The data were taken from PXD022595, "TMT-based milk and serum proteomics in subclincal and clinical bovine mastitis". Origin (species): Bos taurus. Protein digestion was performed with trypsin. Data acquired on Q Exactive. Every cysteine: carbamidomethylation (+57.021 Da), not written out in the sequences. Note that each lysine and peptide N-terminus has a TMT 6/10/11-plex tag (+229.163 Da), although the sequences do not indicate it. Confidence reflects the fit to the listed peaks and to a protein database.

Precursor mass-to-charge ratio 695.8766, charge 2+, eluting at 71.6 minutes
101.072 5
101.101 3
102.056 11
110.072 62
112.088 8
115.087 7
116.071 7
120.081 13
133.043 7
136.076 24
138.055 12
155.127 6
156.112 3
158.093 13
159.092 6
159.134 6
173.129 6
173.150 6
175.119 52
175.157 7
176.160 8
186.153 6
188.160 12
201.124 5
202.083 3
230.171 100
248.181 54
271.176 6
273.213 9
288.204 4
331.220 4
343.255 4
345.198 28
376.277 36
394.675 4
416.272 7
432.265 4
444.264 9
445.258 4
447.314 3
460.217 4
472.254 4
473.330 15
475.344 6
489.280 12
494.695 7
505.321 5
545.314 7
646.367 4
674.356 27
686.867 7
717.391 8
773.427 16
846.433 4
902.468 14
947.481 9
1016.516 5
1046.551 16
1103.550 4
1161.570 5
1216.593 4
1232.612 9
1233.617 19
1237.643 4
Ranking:
  DVTEVENSLR | 99%
Monoisotopic mass: 1389.7303 Da
Precursor mass error: +6.0 ppm
Explained intensity: 47%
Cleavages seen: 9 of 9
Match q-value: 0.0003
Protein's organism: Bos taurus
Measured neutral mass: 1389.739 Da
Order not fixed by the main ion series: none
Fragment ions:
101.072 5 unknown
101.101 3 unknown
102.056 11 imm(E)
110.072 62 unknown
112.088 8 imm(R-NH3)
115.087 7 unknown
116.071 7 unknown
120.081 13 unknown
133.043 7 unknown
136.076 24 unknown
138.055 12 unknown
155.127 6 unknown
156.112 3 unknown
158.093 13 y1-NH3
159.092 6 unknown
159.134 6 unknown
173.129 6 unknown
173.150 6 unknown
175.119 52 y1
175.157 7 unknown
176.160 8 unknown
186.153 6 unknown
188.160 12 unknown
201.124 5 unknown
202.083 3 unknown
230.171 100 whole tag
248.181 54 unknown
271.176 6 y2-NH3
273.213 9 unknown
288.204 4 y2
331.220 4 unknown
343.255 4 unknown
345.198 28 b1
376.277 36 unknown
394.675 4 unknown
416.272 7 a2
432.265 4 unknown
444.264 9 b2
445.258 4 unknown
447.314 3 unknown
460.217 4 unknown
472.254 4 y4-NH3
473.330 15 unknown
475.344 6 unknown
489.280 12 y4
494.695 7 unknown
505.321 5 unknown
545.314 7 b3
646.367 4 a4
674.356 27 b4
686.867 7 precursor-H2O^2
717.391 8 y6
773.427 16 b5
846.433 4 y7
902.468 14 b6
947.481 9 y8
1016.516 5 b7
1046.551 16 y9
1103.550 4 b8
1161.570 5 unknown
1216.593 4 unknown
1232.612 9 unknown
1233.617 19 unknown
1237.643 4 unknown